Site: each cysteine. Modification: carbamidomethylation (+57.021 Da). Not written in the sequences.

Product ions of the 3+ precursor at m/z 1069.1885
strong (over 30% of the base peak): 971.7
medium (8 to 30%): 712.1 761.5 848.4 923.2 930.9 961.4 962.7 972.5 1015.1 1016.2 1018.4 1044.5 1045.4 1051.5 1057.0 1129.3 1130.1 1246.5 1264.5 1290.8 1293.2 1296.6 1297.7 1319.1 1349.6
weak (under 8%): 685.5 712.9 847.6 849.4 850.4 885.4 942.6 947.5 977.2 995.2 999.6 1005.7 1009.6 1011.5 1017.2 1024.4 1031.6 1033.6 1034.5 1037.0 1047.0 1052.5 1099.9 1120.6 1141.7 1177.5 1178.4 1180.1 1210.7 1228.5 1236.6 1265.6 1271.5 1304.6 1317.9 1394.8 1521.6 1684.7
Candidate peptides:
- DSTSTEGGDVIDSPPPEPQPTGVFTLYGTIK - 90%
Mods: none | Chemical formula: C141H217N33O52 | Calculated monoisotopic mass: 3204.5350 Da | Precursor mass error: +2.7 ppm | Matched intensity: 48% | Cleavages seen: 11 of 30 | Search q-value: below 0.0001 | Precursor neutral mass: 3204.544 Da | Order not shown by the fragments: D1-E6, G7-D9, I11-D12, P15-E17, P20-V23, F24-Y27, G28-K31
Explained peaks: 712.9: y13²⁺ | 761.5: y14²⁺ | 850.4: b9 | 923.2: y17²⁺ | 942.6: y8 | 962.7: y18-H2O²⁺ | 971.7: y18²⁺ | 1015.1: y19²⁺ | 1044.5: b11-H2O | 1129.3: y21²⁺ | 1177.5: b12 | 1178.4: b12+i | 1246.5: b13-H2O | 1264.5: b13 | 1265.6: b13+i | 1293.2: y25²⁺ | 1296.6: y12 | 1297.7: y12+i | 1394.8: b27²⁺ | 1684.7: b17

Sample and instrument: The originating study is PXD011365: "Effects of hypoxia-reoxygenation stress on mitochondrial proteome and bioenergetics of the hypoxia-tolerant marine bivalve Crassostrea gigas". Species: Magallana gigas. Recorded for this sample: material: gill mitochondria; extract: phosphoprotein-enriched mitochondrial proteins. The digest was prepared with trypsin. Fragments were measured at unit resolution, so match them within 0.5 m/z.